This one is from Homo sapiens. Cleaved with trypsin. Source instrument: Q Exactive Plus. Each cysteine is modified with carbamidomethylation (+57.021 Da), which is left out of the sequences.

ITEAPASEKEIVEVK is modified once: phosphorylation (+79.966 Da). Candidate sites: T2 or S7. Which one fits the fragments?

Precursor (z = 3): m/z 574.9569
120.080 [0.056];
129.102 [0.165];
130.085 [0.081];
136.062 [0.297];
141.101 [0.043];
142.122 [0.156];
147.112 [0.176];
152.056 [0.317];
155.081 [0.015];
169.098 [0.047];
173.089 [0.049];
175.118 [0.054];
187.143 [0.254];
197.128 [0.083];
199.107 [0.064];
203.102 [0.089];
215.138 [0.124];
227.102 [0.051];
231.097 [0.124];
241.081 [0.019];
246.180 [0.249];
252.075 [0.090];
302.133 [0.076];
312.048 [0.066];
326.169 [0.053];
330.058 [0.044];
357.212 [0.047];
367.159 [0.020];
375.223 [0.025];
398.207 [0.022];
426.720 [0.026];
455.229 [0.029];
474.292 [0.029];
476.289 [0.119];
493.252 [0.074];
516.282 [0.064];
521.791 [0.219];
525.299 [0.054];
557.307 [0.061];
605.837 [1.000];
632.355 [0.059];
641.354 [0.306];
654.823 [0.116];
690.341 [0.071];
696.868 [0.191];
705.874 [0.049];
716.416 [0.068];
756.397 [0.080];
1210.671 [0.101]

It sits on S7: ITEAPAS[Phospho]EKEIVEVK. For b2 at 215.138, y11++ at 654.823 and y12++ at 690.341, S7 gives a match and placement on T2 gives none.

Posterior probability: 0.99
Peaks accounted for:
  129.102 y1-H2O
  130.085 y1-NH3
  141.101 internal-AP-CO
  147.112 y1
  169.098 internal-AP
  187.143 a2
  197.128 b2-H2O
  203.102 internal-TE-CO
  215.138 b2
  231.097 internal-TE
  246.180 y2
  302.133 internal-TEA
  326.169 b3-H2O
  357.212 y3-H2O
  375.223 y3
  474.292 y4
  521.791 y9-H3PO4++
  557.307 y10-H3PO4++
  605.837 y11-H3PO4++
  641.354 y12-H3PO4++
  654.823 y11++
  690.341 y12++
  705.874 y13-H3PO4++
  716.416 y6
  756.397 y14-H3PO4++
  1210.671 y11-H3PO4